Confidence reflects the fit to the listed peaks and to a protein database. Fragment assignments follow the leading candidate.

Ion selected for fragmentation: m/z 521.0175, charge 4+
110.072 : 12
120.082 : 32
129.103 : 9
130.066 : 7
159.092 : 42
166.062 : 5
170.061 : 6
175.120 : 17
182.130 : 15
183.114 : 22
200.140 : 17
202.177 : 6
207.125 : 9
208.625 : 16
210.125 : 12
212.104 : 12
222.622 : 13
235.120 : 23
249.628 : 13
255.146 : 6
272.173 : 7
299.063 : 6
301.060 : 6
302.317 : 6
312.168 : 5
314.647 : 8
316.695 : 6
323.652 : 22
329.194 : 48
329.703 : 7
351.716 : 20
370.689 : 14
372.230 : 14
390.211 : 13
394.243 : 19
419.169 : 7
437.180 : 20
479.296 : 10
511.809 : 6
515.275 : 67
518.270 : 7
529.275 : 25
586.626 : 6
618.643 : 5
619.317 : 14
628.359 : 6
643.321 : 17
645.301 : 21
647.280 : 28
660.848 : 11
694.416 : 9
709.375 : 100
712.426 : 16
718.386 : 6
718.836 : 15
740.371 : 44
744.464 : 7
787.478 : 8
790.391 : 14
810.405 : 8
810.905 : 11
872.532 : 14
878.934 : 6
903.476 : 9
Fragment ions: 175.120 = y1+ +R, 272.173 = y2+ +P, 329.194 = y3+ +G, 515.275 = y4+ +W, 628.359 = y5+ +L, 660.848 = y10++, 709.375 = y11++ +P, 810.405 = y13++ +SD, 878.934 = y14++ +H, 618.643 = y15+++ +P, 255.146 = y2-NH3+, 312.168 = y3-NH3+, 249.628 = y4-NH3++, 210.125 = b2-H2O+, 222.622 = b4-H2O++, 647.280 = b6-NH3+, 323.652 = b6-H2O++, 645.301 = b11-NH3++, 718.836 = b12-NH3++, 200.140 = a2+, 207.125 = int. PH-CO, 235.120 = int. PH, 437.180 = int. PHSD, 643.321 = int. PPRYE, 790.391 = int. PPRYEF, 110.072 = immonium H, 120.082 = immonium F, 159.092 = immonium W, 810.905 = y13++ isotope
Call: QVPHSDPPRYEFLWGPR, probability 99%
Elemental formula: C97H137N27O25; Mass error: +6.2 ppm; Matched intensity: 60%; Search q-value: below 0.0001; Protein match: MAGE domain-containing protein (LOC508073, G3MYS0); Organism: Bos taurus; Observed mass: 2080.041 Da; Order not fixed by the main ion series: Q1-V2, S5-D6, P8-F12

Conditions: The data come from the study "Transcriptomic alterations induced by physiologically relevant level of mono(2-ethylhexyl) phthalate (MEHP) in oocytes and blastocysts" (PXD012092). The sample comes from Bos taurus. Experimental condition: material: in vitro matured oocytes (pool of 200). The proteins were cleaved with trypsin. MS/MS acquired on Q Exactive.